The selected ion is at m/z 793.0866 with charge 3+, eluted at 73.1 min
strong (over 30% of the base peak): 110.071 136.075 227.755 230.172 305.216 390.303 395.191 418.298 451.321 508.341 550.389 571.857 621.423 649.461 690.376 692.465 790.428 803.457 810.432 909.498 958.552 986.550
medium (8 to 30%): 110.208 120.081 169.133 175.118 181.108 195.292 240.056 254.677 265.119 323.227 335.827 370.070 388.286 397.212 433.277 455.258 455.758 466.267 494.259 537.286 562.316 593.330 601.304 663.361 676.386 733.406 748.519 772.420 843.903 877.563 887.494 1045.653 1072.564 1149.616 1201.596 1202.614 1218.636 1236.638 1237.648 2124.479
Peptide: (tmtpro)-QETFVYEMESHAIGK(tmtpro)
Match confidence: very strong, 99%
Calculated mass: 2376.2281 Da; Mass error: +4.2 ppm; Bonds covered: 11 of 14; Source protein: snRNA-activating protein complex subunit 3 (SNAPC3, Q92966); Location: 152-166; Taxon: Homo sapiens; Precursor neutral mass: 2376.238 Da; Residues the ladder does not order: M8-H11
Peaks accounted for:
mz,ion
110.07,Imm-H
120.08,Imm-F
136.08,Imm-Y
254.68,y2^2
305.22,whole tag
433.28,b1
451.32,y1
508.34,y2
562.32,b2
621.42,y3
663.36,b3
692.47,y4
810.43,b4
909.50,b5
1072.56,b6
1201.60,b7

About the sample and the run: Source species: Homo sapiens. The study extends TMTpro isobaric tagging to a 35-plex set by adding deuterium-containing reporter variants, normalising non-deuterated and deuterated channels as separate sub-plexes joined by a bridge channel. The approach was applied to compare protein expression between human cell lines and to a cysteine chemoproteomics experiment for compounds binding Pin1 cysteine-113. Recorded for this sample: material: cells. Protease for the digest: trypsin. Fragmentation used: HCD.